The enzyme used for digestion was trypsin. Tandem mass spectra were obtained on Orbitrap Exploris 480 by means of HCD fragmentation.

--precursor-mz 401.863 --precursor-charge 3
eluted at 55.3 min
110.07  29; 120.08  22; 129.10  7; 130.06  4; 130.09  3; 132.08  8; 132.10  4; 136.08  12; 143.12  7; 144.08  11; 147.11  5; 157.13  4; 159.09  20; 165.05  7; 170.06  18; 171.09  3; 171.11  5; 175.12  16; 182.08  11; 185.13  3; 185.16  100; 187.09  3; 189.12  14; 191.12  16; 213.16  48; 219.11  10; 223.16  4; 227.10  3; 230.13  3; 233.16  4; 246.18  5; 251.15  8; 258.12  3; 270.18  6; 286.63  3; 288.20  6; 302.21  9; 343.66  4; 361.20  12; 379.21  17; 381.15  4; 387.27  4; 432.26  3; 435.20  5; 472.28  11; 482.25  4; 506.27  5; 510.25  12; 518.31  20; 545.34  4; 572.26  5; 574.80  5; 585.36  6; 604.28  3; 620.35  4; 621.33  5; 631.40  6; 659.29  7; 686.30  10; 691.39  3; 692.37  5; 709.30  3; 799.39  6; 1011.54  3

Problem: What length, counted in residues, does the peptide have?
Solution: The peptide has 9 residues.

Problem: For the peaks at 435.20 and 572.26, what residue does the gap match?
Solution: Here the gap is 137.06, a match for histidine (H) with its residue mass of 137.06.

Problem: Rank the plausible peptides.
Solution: WAFINHMER
Certainty: 99%
Alternatives: nothing close

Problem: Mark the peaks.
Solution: 175.12 is y1, 435.20 is y3, 572.26 is y4, 286.63 is y4++, 686.30 is y5, 343.66 is y5++, 799.39 is y6, 258.12 is b2, 230.13 is a2, 110.07 is imm H, 120.08 is imm F, 159.09 is imm W

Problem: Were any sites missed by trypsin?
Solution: It has none.

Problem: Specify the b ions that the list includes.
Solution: b2.

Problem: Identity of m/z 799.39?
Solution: The peak at m/z 799.39 is y6: the last 6 residues (INHMER), charge 1+.